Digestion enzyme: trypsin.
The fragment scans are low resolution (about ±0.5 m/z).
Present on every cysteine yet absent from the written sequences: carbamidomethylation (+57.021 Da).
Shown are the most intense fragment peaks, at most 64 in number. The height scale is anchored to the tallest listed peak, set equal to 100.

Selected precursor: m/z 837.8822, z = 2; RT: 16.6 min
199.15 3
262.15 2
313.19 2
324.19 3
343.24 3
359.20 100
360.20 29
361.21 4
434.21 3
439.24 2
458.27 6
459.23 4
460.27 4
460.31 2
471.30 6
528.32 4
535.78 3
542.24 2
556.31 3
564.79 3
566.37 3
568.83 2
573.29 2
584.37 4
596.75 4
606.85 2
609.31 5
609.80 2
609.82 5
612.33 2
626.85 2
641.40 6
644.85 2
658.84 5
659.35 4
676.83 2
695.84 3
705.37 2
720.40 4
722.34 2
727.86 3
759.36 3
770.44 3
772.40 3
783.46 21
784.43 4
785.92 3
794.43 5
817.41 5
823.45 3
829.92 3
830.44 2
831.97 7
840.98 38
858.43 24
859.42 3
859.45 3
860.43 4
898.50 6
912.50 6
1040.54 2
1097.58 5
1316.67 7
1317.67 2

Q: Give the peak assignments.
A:
ion	m/z
y3	359.20
y3 iso1	360.20
b8	858.43
b12	1316.67
y8-18	898.50
y7	817.41
y6	720.40
a6	584.37
b3	361.21
b3-18	343.24
y5-17	556.31
b8 iso1	859.42
b7	759.36
y2	262.15
b12 iso1	1317.67
a8	830.44
b6	612.33
y5	573.29

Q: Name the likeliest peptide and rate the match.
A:
1. VFNGGHM(ox)VPFDVPEN: 0.99